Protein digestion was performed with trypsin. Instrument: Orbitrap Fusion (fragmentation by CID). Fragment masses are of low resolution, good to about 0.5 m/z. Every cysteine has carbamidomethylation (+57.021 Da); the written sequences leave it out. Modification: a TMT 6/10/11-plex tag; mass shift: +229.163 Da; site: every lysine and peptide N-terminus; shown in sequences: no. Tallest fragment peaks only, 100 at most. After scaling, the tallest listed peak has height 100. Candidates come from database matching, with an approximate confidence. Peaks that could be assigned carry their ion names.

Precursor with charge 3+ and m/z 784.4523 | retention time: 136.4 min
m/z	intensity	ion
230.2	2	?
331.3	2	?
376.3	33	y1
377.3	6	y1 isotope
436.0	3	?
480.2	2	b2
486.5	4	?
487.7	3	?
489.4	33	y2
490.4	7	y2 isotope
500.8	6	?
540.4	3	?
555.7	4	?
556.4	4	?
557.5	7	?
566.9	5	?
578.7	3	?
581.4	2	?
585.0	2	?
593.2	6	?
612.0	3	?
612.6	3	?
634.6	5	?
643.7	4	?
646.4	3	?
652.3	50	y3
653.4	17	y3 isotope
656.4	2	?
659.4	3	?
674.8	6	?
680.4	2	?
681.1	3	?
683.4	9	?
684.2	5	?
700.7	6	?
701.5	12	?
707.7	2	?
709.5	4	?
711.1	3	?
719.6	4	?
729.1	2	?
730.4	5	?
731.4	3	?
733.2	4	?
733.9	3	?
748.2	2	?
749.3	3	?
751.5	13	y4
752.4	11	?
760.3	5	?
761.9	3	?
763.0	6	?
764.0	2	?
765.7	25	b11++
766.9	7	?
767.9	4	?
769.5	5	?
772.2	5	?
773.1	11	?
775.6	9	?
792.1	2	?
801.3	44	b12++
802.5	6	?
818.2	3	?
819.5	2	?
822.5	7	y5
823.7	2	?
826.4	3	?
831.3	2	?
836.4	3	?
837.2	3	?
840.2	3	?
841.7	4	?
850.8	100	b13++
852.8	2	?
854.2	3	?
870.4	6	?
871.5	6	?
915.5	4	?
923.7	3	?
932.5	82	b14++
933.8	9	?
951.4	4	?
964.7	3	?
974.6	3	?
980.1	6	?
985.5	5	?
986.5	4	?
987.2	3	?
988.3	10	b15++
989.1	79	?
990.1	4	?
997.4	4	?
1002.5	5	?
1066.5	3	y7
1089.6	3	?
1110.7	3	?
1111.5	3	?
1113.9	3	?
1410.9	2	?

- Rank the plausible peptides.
  IHPYLFLATDEAVYLK
Confidence in the match: very strong
Competing matches: n/a